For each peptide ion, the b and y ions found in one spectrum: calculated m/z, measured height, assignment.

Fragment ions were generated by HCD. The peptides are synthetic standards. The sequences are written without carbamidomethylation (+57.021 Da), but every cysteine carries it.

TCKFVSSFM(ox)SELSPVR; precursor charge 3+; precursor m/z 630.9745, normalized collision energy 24
(175.119, 17) = y1
(262.086, 17) = b2
(371.240, 34) = y3
(390.181, 4) = b3
(394.219, 4) = y7++
(458.272, 82) = y4
(467.737, 23) = y8++
(479.229, 14) = b8++
(537.249, 5) = b4
(541.271, 19) = y9++
(552.746, 24) = b9++
(571.356, 95) = y5
(596.262, 5) = b10++
(628.303, 11) = y11++
(636.317, 34) = b5
(660.784, 28) = b11++
(700.399, 32) = y6
(717.326, 15) = b12++
(723.349, 10) = b6
(787.431, 100) = y7
(810.381, 12) = b7
(815.419, 21) = y14++
(934.466, 20) = y8
(957.450, 26) = b8
(1104.485, 5) = b9

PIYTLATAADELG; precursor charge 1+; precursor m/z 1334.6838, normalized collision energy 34
(211.144, 100) = b2
(374.207, 84) = b3
(475.255, 97) = b4
(588.339, 36) = b5
(659.376, 38) = b6
(760.424, 11) = b7
(831.461, 7) = b8
(902.498, 3) = b9
(1017.525, 6) = b10
(1146.568, 2) = b11

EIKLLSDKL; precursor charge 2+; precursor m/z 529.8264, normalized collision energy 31
(132.102, 38) = y1
(243.134, 56) = b2
(260.197, 44) = y2
(371.229, 19) = b3
(375.224, 14) = y3
(408.763, 43) = y7++
(462.256, 66) = y4
(464.279, 57) = b8++
(465.305, 18) = y8++
(484.313, 28) = b4
(575.340, 68) = y5
(597.397, 16) = b5
(688.424, 64) = y6
(799.456, 19) = b7
(816.519, 100) = y7
(927.551, 15) = b8

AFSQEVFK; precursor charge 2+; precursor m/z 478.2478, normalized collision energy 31
(147.113, 8) = y1
(219.113, 17) = b2
(294.181, 18) = y2
(306.145, 2) = b3
(369.195, 1) = y6++
(393.250, 8) = y3
(442.729, 4) = y7++
(522.292, 10) = y4
(650.351, 9) = y5
(737.383, 100) = y6
(884.451, 8) = y7

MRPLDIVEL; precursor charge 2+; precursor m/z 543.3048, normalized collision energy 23
(132.102, 18) = y1
(261.145, 21) = y2
(288.149, 6) = b2
(360.213, 4) = y3
(363.702, 6) = b6++
(413.236, 24) = b7++
(477.758, 46) = b8++
(498.286, 2) = b4
(613.313, 12) = b5
(726.397, 53) = b6
(798.461, 5) = y7
(825.465, 100) = b7
(954.508, 42) = b8